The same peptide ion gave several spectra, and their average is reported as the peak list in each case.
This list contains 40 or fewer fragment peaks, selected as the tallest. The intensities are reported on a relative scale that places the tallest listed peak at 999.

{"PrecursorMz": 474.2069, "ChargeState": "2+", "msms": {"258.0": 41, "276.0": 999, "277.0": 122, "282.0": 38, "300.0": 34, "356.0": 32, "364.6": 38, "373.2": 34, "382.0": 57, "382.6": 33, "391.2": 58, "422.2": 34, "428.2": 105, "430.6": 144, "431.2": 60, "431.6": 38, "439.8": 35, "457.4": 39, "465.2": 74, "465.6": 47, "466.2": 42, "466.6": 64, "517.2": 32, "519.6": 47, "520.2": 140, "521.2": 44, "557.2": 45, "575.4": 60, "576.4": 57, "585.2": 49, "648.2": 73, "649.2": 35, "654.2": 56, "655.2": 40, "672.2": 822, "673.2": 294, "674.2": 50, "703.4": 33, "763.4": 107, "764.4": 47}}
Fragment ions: 276.0 is y2, 282.0 is b3-H2O, 300.0 is b3, 391.2 is y3, 428.2 is b4, 430.6 is y7++, 520.2 is y4, 521.2 is y4 M+1, 557.2 is b5, 648.2 is y5, 649.2 is y5 M+1, 654.2 is b6-H2O, 672.2 is b6, 673.2 is b6 M+1, 763.4 is y6, 764.4 is y6 M+1
Proposed peptides:
  SPDQEDTR (99%)
PTMs: none; Molecular formula: C36H58N12O18; Bond coverage: 6 of 7

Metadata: Source species: Danio rerio. The peptide ions were fragmented by CID. Expect fragment mass errors of up to 0.5 m/z.